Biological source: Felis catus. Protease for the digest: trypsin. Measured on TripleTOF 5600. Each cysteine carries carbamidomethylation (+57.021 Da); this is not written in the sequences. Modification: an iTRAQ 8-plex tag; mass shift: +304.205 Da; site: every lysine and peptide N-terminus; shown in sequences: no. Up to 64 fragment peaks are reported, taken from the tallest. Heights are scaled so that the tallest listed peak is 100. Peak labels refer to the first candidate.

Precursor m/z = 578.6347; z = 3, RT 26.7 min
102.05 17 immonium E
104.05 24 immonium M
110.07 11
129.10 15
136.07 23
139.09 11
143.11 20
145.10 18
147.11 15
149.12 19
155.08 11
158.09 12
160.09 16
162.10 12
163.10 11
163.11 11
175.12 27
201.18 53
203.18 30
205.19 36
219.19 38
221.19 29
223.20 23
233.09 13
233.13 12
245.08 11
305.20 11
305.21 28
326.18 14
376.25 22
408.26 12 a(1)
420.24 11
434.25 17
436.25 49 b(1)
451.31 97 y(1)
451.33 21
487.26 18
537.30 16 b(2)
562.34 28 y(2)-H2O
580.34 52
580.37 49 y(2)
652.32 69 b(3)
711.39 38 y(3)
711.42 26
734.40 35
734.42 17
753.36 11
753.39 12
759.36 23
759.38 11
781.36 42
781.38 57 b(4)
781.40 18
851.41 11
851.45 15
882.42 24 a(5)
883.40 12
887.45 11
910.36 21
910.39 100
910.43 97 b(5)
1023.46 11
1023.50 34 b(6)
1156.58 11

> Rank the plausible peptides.
MTDEEIMEK
Estimated confidence: 0.99

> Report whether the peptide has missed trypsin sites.
Count: 0.

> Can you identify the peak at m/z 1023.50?
m/z 1023.50 is labelled b(6), which refers to the first 6 residues (MTDEEI), charge 1+.

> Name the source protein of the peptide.
non-specific serine/threonine protein kinase (PAK2, A0ABI7XA10), residues 227 to 235.

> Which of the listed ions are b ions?
b1, b2, b3, b4, b5 and b6.